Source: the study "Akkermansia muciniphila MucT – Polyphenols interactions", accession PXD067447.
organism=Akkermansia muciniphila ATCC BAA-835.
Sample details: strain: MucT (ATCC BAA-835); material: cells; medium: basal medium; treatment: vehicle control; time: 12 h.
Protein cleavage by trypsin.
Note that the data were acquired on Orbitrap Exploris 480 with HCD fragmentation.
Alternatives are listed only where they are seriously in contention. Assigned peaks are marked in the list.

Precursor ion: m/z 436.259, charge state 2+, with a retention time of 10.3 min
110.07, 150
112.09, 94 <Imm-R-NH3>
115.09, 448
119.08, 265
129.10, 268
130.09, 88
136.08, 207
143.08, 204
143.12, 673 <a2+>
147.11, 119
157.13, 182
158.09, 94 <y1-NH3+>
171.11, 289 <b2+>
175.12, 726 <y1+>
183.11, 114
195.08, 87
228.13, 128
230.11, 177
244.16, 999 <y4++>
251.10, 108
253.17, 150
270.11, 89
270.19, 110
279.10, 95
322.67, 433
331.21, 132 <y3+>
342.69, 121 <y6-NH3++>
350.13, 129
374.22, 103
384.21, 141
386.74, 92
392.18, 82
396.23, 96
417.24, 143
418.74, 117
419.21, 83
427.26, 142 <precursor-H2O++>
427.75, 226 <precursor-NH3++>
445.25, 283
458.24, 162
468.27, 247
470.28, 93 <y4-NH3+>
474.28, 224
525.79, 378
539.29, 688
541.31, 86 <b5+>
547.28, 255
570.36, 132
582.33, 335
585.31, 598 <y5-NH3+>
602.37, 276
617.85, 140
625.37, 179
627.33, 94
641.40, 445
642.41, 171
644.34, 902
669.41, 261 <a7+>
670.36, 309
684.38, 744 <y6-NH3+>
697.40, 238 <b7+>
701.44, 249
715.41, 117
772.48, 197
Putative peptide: GLVDRGVR
Conf.: fairly high, 95%
Molecular formula: C36H66N14O11
Calculated monoisotopic mass: 870.5035 Da
Share of listed intensity explained: 35%
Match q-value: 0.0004
Organism: Akkermansia muciniphila
Observed mass: 870.503 Da
Order taken from the database: G1-L2, V3-D4, G6-V7